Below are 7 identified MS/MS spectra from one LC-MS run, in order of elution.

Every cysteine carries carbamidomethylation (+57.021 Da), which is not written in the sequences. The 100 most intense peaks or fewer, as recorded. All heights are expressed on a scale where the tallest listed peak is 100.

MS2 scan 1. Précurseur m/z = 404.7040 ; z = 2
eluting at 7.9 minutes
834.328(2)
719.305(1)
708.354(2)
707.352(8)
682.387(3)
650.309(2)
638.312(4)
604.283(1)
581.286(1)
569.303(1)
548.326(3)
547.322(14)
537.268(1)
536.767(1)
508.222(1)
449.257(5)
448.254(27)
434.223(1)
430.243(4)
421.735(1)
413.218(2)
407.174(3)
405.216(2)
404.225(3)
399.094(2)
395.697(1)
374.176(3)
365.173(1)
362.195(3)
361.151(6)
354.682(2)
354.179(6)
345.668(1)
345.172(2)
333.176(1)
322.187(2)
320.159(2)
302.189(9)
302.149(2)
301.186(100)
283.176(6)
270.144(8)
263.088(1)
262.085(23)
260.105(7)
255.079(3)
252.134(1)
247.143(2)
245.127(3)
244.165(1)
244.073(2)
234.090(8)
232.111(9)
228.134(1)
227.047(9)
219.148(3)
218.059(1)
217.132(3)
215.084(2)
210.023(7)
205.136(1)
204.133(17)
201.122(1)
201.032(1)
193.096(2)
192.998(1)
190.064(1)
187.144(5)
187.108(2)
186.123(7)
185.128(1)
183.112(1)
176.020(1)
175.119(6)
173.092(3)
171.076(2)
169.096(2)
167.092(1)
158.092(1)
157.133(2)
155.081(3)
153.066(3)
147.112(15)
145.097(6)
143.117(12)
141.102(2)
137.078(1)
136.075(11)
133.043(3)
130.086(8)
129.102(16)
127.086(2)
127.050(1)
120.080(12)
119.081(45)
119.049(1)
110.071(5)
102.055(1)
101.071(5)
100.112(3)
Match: TCVFPGK
How sure: 99%
Chemical formula: C36H57N9O10S; Mass error: -1.8 ppm; Source protein: Transmembrane protein (DDB_G0268892, Q55EH9); Protein positions: 151-157; Taxon: Dictyostelium discoideum
Ion assignments: immonium F 120.080; int(PG-CO) 127.086; y1-H2O 129.102; y1-NH3 130.086; immonium C(cam) 133.043; y1 147.112; int(PG) 155.081; y2-H2O 186.123; y2-NH3 187.108; y2 204.133; y2 isotope 205.136; int(FP-CO) 217.132; int(VF-CO) 219.148; int(CV-CO) 232.111; a2 234.090; b2-H2O 244.073; int(FP) 245.127; int(VF) 247.143; int(CV) 260.105; b2 262.085; b2 isotope 263.088; y3-H2O 283.176; y3 301.186; int(FPG) 302.149; y3 isotope 302.189; y6-NH3^2+ 345.668; y6^2+ 354.179; y6^2+ isotope 354.682; b3 361.151; prec-H2O^2+ 395.697; int(CVF) 407.174; y4-H2O 430.243; y4 448.254; y4 isotope 449.257; b4 508.222; y5 547.322; y5 isotope 548.326; y6 707.352; y6 isotope 708.354

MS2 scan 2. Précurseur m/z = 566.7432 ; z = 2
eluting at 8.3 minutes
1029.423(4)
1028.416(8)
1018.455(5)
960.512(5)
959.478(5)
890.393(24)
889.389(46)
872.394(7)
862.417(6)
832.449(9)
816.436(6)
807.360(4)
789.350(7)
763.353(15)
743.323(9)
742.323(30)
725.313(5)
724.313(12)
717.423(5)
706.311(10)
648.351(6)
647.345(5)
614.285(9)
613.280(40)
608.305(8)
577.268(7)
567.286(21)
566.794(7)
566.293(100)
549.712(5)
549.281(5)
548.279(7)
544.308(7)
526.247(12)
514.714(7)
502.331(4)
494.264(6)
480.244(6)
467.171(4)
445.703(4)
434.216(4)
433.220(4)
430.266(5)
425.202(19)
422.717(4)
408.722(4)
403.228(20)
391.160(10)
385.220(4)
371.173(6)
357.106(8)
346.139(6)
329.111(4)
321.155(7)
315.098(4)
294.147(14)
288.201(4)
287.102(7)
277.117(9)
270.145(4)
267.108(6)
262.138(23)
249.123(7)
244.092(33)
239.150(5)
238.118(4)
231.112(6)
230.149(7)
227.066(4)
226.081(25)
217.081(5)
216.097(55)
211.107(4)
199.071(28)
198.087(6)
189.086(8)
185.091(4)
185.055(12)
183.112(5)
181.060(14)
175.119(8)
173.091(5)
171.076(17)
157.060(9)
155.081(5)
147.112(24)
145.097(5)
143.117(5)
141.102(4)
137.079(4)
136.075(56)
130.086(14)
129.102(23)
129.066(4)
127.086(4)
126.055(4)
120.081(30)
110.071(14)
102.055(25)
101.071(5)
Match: NEFESTYDK
How sure: 99%
Chemical formula: C49H69N11O20; Mass error: -0.2 ppm; Source protein: RNA helicase (ifdA, P90529); Protein positions: 13-21; Taxon: Dictyostelium discoideum
Ion assignments: immonium E 102.055; immonium F 120.081; y1-H2O 129.102; y1-NH3 130.086; immonium Y 136.075; immonium Y isotope 137.079; y1 147.112; int(ST-H2O) 171.076; int(ST) 189.086; int(ES-H2O) 199.071; a2 216.097; int(ES) 217.081; b2-H2O 226.081; b2-NH3 227.066; b2 244.092; int(EF-CO) 249.123; y2 262.138; int(EF) 277.117; b3 391.160; y3 425.202; y4 526.247; y5 613.280; y5 isotope 614.285; y6-H2O 724.313; y6-H2O isotope 725.313; y6 742.323; y6 isotope 743.323; y7 889.389; y7 isotope 890.393

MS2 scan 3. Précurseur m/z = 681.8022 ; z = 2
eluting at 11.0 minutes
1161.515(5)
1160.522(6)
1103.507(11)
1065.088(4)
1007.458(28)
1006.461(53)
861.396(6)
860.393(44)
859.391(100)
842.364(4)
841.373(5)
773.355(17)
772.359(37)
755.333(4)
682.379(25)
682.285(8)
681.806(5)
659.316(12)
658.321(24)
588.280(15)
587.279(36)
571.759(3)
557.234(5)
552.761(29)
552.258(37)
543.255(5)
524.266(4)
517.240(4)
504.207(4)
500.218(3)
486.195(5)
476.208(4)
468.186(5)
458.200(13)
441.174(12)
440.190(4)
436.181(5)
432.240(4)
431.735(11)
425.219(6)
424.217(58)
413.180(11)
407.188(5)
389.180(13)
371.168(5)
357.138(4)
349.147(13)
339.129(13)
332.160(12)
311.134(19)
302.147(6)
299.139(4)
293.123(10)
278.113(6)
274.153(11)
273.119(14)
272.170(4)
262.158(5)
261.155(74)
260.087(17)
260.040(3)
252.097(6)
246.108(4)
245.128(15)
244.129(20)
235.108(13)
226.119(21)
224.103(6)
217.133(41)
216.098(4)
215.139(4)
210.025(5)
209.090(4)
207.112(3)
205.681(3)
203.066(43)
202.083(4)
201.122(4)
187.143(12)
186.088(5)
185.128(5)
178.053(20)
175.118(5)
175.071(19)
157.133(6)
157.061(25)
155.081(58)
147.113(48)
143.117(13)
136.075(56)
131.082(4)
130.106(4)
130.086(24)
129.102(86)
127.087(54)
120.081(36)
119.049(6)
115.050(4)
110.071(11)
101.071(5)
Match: SDGPFSNAYYNK
How sure: 99%
Chemical formula: C61H83N15O21; Mass error: +0.8 ppm; Source protein: Uncharacterized protein (DDB_G0286269, Q54M12); Protein positions: 914-925; Taxon: Dictyostelium discoideum
Ion assignments: immonium F 120.081; int(GP-CO) 127.087; y1-H2O 129.102; y1-NH3 130.086; y1-H2O isotope 130.106; immonium Y 136.075; y1 147.113; int(GP) 155.081; a2 175.071; int(NA) 186.088; int(SN) 202.083; b2 203.066; int(FS-CO) 207.112; int(PF-CO) 217.133; int(FS) 235.108; y2-NH3 244.129; int(PF) 245.128; b3 260.087; y2 261.155; y2 isotope 262.158; int(SNA) 273.119; int(YN) 278.113; int(GPF) 302.147; int(PFS) 332.160; b4-H2O 339.129; int(FSN) 349.147; b4 357.138; int(GPFS) 389.180; y3-NH3 407.188; y3 424.217; y3 isotope 425.219; int(SNAY) 436.181; int(YYN) 441.174; b5-H2O 486.195; b5 504.207; int(PFSNA) 517.240; y9-H2O^2+ 543.255; y9^2+ 552.258; y9^2+ isotope 552.761; y10-H2O^2+ 571.759; y4 587.279; y4 isotope 588.280; y5 658.321; y6-NH3 755.333; y6 772.359; y7-H2O 841.373; y7-NH3 842.364; y7 859.391; y7 isotope 860.393; y7 2nd isotope 861.396; y8 1006.461; y8 isotope 1007.458; y9 1103.507; y10 1160.522

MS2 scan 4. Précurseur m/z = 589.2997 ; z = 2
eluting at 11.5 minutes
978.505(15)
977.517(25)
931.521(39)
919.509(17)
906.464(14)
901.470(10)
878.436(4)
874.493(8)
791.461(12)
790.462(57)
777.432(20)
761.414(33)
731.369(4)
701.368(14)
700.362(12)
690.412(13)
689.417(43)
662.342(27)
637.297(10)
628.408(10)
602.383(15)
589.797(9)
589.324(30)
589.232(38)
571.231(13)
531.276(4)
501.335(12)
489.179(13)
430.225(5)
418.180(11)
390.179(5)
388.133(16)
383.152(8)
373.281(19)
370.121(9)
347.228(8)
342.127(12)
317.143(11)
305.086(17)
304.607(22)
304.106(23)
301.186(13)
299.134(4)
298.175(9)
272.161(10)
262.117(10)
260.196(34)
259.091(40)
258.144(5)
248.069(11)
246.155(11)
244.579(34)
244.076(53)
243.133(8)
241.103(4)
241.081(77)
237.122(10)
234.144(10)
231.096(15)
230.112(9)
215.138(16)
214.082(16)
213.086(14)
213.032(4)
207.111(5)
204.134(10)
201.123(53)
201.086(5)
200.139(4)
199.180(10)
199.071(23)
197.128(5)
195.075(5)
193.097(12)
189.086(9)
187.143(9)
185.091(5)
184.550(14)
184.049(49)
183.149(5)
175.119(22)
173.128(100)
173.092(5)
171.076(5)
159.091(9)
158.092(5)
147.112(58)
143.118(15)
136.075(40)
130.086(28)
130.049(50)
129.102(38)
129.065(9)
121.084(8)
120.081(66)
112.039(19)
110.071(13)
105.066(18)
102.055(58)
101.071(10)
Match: (+42.01)-SEETSTQILK
How sure: 99%
Chemical formula: C49H84N12O21; Mass error: -2.2 ppm; Source protein: Lupus La protein (DDB_G0281763, Q54TG6); Protein positions: 2-11; Taxon: Dictyostelium discoideum
Ion assignments: immonium Q 101.071; a1 102.055; y1-H2O 129.102; b1 130.049; y1-NH3 130.086; y1 147.112; a2 231.096; b2-H2O 241.081; b2 259.091; y2 260.196; int(STQ-H2O) 299.134; int(STQ) 317.143; b3-H2O 370.121; y3 373.281; b3 388.133; int(STQI) 430.225; b4 489.179; y4 501.335; y5 602.383; y6 689.417; y7 790.462; y7 isotope 791.461; y8 919.509

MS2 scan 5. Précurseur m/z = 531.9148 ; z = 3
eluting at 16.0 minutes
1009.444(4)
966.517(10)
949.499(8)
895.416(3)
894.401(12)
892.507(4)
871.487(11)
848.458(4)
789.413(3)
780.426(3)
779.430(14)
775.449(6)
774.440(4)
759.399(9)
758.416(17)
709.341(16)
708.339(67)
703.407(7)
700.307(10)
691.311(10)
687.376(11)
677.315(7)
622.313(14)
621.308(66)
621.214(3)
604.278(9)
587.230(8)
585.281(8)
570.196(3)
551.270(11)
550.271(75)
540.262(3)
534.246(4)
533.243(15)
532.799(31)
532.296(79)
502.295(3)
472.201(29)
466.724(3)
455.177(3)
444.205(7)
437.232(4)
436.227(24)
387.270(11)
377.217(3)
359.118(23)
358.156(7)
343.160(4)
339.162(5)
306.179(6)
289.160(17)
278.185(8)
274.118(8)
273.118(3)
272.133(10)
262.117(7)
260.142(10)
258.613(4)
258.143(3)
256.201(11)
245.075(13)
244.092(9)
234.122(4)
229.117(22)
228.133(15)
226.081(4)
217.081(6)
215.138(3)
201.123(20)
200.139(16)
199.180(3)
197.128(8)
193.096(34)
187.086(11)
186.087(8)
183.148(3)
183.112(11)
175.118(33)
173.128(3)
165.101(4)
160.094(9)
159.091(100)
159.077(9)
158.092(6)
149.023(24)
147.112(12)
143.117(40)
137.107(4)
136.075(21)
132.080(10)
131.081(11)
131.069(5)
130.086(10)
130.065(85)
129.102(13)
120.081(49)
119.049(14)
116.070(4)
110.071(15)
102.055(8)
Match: IDENLDWSANFNR
How sure: 99%
Chemical formula: C69H100N20O24; Mass error: +0.4 ppm; Source protein: Citrate synthase, mitochondrial (cs, Q553V1); Protein positions: 221-233; Taxon: Dictyostelium discoideum
Ion assignments: immonium E 102.055; immonium F 120.081; int(SA-CO) 131.081; y1-NH3 158.092; int(SA) 159.077; immonium W 159.091; immonium W isotope 160.094; y1 175.118; int(AN) 186.087; int(NL-CO) 200.139; a2 201.123; int(DE-CO) 217.081; int(EN-H2O) 226.081; int(NL) 228.133; b2 229.117; int(NF-CO) 234.122; int(EN) 244.092; int(DE) 245.075; int(NF) 262.117; y2-NH3 272.133; int(SAN) 273.118; int(WS) 274.118; y2 289.160; int(NLD) 343.160; b3 358.156; int(DEN) 359.118; y3 436.227; y3 isotope 437.232; a4 444.205; b4-NH3 455.177; b4 472.201; y4 550.271; y4 isotope 551.270; b5 585.281; y5-NH3 604.278; y5 621.308; y5 isotope 622.313; y6-NH3 691.311; b6 700.307; y6 708.339; y6 isotope 709.341; y8 1009.444

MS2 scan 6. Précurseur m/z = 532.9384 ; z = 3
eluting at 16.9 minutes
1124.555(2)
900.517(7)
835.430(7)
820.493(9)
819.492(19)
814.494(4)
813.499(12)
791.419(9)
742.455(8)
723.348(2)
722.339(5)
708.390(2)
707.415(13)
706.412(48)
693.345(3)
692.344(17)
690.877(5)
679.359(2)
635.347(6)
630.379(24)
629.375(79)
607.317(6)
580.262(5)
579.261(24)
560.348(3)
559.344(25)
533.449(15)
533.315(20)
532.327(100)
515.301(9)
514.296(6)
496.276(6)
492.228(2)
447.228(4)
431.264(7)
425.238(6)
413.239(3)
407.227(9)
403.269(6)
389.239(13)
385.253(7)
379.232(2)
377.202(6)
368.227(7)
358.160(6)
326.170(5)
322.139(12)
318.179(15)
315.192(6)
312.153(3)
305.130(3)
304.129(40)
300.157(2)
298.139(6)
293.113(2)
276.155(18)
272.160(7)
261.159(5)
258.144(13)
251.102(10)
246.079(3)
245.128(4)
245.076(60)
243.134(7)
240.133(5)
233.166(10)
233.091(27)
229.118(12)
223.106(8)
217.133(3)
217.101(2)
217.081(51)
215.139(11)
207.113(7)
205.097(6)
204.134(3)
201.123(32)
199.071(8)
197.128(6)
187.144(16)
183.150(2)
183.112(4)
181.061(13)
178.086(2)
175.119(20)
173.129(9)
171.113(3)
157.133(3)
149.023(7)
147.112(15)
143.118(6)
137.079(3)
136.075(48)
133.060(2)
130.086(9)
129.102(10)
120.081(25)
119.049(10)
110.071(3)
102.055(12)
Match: ELTVAYEVLSDTEK
How sure: 99%
Chemical formula: C70H113N15O27; Mass error: +0.2 ppm; Source protein: Heat shock protein (ddj1, Q54VQ1); Protein positions: 48-61; Taxon: Dictyostelium discoideum
Ion assignments: a1 102.055; y1-H2O 129.102; y1-NH3 130.086; immonium Y 136.075; immonium Y isotope 137.079; y1 147.112; a2 215.139; b2 243.134; y2-H2O 258.144; int(TVA) 272.160; y2 276.155; b3-H2O 326.170; y3 377.202; b4-H2O 425.238; y4 492.228; b5-H2O 496.276; y5 579.261; y5 isotope 580.262; y6 692.344; y6 isotope 693.345; y7 791.419

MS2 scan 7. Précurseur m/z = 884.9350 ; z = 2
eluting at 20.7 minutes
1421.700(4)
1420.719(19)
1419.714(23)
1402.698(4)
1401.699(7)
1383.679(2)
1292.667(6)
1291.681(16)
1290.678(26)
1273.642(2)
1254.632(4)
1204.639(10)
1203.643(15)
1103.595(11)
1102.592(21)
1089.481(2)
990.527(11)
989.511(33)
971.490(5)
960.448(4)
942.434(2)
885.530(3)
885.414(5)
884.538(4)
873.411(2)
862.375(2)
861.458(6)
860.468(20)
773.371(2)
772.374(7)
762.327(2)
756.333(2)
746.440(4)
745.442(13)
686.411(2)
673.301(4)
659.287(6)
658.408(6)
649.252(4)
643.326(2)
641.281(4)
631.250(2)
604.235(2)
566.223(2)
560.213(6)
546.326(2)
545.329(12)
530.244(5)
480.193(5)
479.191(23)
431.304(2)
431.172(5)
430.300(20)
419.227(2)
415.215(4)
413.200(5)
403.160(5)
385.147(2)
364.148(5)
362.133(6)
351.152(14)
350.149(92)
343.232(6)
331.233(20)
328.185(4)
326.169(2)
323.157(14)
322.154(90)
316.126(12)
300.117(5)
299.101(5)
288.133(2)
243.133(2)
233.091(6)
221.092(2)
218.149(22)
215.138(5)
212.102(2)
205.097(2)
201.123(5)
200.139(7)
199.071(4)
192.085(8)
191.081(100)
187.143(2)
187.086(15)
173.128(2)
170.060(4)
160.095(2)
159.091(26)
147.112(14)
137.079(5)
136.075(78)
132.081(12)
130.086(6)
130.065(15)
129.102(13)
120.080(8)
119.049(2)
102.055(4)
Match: YWESTLEDSLDVIAK
How sure: 99%
Chemical formula: C80H121N17O28; Mass error: -0.7 ppm; Source protein: Citrate synthase, mitochondrial (cs, Q553V1); Protein positions: 185-199; Taxon: Dictyostelium discoideum
Ion assignments: immonium E 102.055; y1-H2O 129.102; y1-NH3 130.086; immonium Y 136.075; immonium Y isotope 137.079; y1 147.112; immonium W 159.091; immonium W isotope 160.095; int(TL-CO) 187.143; y2-H2O 200.139; y2-NH3 201.123; int(TL) 215.138; y2 218.149; int(LE) 243.133; int(WE-CO) 288.133; int(WE) 316.126; a2 322.154; a2 isotope 323.157; int(LDV) 328.185; y3 331.233; b2 350.149; b2 isotope 351.152; int(WES-H2O) 385.147; int(WES) 403.160; int(SLDV) 415.215; y4 430.300; int(DSLD) 431.172; y4 isotope 431.304; b3 479.191; b3 isotope 480.193; y5 545.329; b4 566.223; y6 658.408; y7 745.442; y7 isotope 746.440; y8 860.468; y9 989.511; y10 1102.592; y10 isotope 1103.595; y11 1203.643; y11 isotope 1204.639; y12-NH3 1273.642; y12 1290.678; y12 isotope 1291.681; y13-H2O 1401.699; y13-H2O isotope 1402.698; y13 1419.714; y13 isotope 1420.719

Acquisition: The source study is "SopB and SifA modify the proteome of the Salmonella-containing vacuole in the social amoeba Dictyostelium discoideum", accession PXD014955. The study's record names Dictyostelium discoideum and Salmonella enterica subsp. enterica serovar Typhimurium str. 14028S. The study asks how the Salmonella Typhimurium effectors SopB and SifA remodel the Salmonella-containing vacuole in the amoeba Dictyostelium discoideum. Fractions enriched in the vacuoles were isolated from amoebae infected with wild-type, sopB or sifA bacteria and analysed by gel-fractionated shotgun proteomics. Vacuole-enriched fractions run on NuPAGE 4-12% gel, each lane cut into 10 slices, reduced, alkylated, in-gel trypsin digestion, C18 desalting; nano-LC (EASY-nLC 1000, 15 cm C18, 30 min gradient) on Q Exactive Plus, DDA top-10 HCD. The sample: fraction: gel slice 6. The peptides come from proteins digested with trypsin. How were the ions fragmented? By HCD.